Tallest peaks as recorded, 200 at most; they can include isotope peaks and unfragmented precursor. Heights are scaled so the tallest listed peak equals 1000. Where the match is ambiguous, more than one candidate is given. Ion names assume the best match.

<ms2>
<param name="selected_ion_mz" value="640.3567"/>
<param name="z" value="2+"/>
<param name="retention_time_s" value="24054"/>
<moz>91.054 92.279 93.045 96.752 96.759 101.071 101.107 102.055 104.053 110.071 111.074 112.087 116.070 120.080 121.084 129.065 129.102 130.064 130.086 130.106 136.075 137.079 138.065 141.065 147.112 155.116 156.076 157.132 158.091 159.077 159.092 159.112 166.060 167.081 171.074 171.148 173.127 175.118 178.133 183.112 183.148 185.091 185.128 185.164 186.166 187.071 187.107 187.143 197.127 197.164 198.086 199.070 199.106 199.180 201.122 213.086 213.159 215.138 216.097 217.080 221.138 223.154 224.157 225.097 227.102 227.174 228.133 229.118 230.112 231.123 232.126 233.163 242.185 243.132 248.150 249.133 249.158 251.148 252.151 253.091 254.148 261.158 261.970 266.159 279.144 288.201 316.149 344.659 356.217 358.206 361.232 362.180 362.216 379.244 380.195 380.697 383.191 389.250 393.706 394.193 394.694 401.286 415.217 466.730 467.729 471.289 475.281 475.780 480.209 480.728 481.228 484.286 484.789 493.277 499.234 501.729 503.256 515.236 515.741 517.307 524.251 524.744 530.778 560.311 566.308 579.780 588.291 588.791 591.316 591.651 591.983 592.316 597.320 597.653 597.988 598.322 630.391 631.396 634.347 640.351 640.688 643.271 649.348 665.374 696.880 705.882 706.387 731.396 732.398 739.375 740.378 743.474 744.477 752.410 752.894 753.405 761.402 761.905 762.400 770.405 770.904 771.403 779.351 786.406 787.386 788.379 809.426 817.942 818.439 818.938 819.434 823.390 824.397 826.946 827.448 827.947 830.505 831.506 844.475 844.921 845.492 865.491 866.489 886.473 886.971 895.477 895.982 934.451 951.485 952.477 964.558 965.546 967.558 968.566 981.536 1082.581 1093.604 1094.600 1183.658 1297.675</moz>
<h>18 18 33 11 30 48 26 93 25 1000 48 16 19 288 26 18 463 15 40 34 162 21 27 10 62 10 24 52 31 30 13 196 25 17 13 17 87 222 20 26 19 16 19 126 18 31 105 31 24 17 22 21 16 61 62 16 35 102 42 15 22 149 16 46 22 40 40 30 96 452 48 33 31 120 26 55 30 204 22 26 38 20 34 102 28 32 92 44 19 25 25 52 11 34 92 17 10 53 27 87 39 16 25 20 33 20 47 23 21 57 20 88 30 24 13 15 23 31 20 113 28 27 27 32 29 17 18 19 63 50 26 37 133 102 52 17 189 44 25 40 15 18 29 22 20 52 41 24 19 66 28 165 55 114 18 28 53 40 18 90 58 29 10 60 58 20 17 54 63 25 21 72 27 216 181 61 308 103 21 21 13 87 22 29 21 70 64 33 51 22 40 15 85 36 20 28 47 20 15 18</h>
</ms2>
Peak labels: 175.118: y1 +R | 566.308: y4 +FIM | 665.374: y5 +V | 752.410: y6 +S | 865.491: y7 +L | 964.558: y8 +V | 1093.604: y9 +E | 187.107: b2 +SV | 316.149: b3 +E | 415.217: b4 +V | 158.091: y1-NH3 | 597.320: b6-H2O | 159.112: a2 | 640.351: precursor++ | 102.055: immonium E | 104.053: immonium M | 112.087: immonium R-NH3 | 120.080: immonium F | 121.084: immonium F isotope | 598.322: b6-H2O isotope | 866.489: y7 isotope | 1094.600: y9 isotope
What it could be:
- SVEVLSVFIMR | 0.99
Modifications: none
Theoretical neutral mass: 1278.7006 Da
Error: -1.4 ppm
Residues the ladder does not order: S1-V2, F8-M10
Likely co-fragmented peptide: KHLEINTDHSIIQTLR (3+, m/z 640.02): 266.159: b2 | 288.201: y2 | 379.244: b3 | 389.250: y3 | 517.307: y4 | 630.391: y5 | 743.474: y6 | 830.505: y7 | 951.485: b8 | 967.558: y8 | 1082.581: y9 | 1297.675: y11

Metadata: The sample was sourced from Trichoplax sp. H2. Proteolytic enzyme: trypsin. The measurements used Q Exactive as the mass spectrometer and HCD for fragmentation.